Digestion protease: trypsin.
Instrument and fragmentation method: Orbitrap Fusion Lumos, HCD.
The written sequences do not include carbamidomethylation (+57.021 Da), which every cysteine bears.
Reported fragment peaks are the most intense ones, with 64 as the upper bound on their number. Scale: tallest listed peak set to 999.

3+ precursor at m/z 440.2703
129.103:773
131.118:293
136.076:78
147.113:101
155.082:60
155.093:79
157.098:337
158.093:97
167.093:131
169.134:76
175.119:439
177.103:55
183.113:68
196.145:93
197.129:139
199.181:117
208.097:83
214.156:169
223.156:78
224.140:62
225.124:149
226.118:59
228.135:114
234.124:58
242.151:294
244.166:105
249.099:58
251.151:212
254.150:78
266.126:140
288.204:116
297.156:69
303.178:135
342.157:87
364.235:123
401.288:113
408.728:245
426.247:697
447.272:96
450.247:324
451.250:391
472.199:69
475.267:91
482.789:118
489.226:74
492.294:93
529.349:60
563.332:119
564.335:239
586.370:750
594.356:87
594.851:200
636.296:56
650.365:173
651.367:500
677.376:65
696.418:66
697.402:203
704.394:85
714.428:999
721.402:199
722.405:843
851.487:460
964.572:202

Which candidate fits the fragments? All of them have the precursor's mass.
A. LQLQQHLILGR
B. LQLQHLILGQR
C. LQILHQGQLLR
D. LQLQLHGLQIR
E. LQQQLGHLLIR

The answer is C, LQILHQGQLLR. Matching b and y ions: 4 for A, 6 for B, 11 for C, 7 for D and 4 for E.

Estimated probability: 0.99
Annotation:
* 175.119 = y1
* 288.204 = y2
* 401.288 = y3
* 529.349 = y4
* 586.370 = y5
* 714.428 = y6
* 851.487 = y7
* 426.247 = y7^2
* 964.572 = y8
* 482.789 = y8^2
* 242.151 = b2
* 158.093 = y1-NH3
* 697.402 = y6-NH3
* 594.851 = y10-NH3^2
* 224.140 = b2-H2O
* 225.124 = b2-NH3
* 451.250 = b8-NH3^2
* 564.335 = b10-NH3^2
* 214.156 = a2
* 223.156 = int LH-CO
* 251.151 = int LH
* 266.126 = int HQ
* 364.235 = int ILH
* 492.294 = int QILH